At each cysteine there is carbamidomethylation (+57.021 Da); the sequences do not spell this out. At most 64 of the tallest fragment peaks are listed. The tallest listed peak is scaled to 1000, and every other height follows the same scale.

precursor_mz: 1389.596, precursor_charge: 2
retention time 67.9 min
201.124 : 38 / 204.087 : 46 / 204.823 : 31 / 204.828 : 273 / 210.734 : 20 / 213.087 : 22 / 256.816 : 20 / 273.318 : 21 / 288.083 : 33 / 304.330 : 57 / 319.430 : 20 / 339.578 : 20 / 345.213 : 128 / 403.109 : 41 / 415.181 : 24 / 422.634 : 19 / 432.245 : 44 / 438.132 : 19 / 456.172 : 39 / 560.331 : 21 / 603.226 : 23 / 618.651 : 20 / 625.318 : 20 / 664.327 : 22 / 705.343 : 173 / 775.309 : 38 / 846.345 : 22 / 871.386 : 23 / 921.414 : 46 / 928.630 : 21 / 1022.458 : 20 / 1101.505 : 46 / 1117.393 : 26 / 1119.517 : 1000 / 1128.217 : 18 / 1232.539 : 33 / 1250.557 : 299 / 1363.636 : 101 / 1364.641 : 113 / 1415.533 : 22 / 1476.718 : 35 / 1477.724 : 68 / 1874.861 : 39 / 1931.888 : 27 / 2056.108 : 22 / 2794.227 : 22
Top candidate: SIDDGDEDGPDGELLMPTTDGSESPTK, 99%
Modified residues: none; Chemical formula: C112H176N28O52S; Monoisotopic mass: 2777.1709 Da; Backbone bonds with an ion: 13 of 26; Observed mass: 2777.177 Da
Peak labels: 201.124 [b2], 213.087 [int PD], 288.083 [int DDG], 345.213 [y3], 403.109 [int DDGD], 415.181 [int DGEL], 432.245 [y4], 603.226 [b6], 625.318 [int PDGELL], 705.343 [y7], 921.414 [y9], 1022.458 [y10], 1101.505 [y11-H2O], 1119.517 [y11], 1232.539 [y12-H2O], 1250.557 [y12], 1363.636 [y13], 1364.641 [y13 M+1], 1415.533 [b14], 1476.718 [y14], 1874.861 [y18], 1931.888 [y19]

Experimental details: Protease for the digest: trypsin. The mass spectrometer was Q Exactive.